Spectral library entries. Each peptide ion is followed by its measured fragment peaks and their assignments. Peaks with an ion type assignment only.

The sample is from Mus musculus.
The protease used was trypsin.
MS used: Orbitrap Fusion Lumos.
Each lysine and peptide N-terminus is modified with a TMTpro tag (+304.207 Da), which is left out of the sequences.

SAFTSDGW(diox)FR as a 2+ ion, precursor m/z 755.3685
112.086	14	imm. R-NH3
120.080	74	imm. F
157.108	15	y1-H2O
158.092	50	y1-NH3
175.118	170	y1
276.096	21	internal GW(diox)
305.159	89	y2-NH3
305.213	59	tag ion
322.186	42	y2
364.250	34	a1
391.125	20	internal DGW(diox)
392.245	146	b1
435.287	21	a2
463.282	94	b2
523.228	609	y3-NH3
580.249	22	y4-NH3
582.356	34	a3
597.276	999	y4
610.350	126	b3
693.385	17	b4-H2O
695.277	19	y5-NH3
711.397	69	b4
712.302	33	y5
780.417	20	b5-H2O
798.428	38	b5
799.333	51	y6
883.353	16	y7-NH3
895.439	18	b6-H2O
900.380	80	y7
913.454	242	b6
970.479	43	b7
1047.448	83	y8
1118.484	110	y9
1160.550	22	a8
1188.543	67	b8
Certainty: fairly high

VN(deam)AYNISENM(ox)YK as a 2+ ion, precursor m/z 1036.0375
305.214	231	tag ion
376.288	317	a1
404.283	629	b1
451.320	389	y1
519.310	999	b2
590.347	260	b3
614.384	237	y2
697.421	200	y3-CH4SO
753.410	117	b4
811.465	150	y4-CH4SO
839.457	77	a5
867.453	216	b5
875.466	66	y4
940.504	75	y5-CH4SO
952.539	87	a6
980.539	176	b6
1027.538	295	y6-CH4SO
1067.566	61	b7
1091.539	77	y6
1196.609	99	b8
1254.666	64	y8-CH4SO
1310.649	117	b9
1417.728	75	y9-CH4SO
1488.770	186	y10-CH4SO
1603.788	173	y11-CH4SO
Certainty: high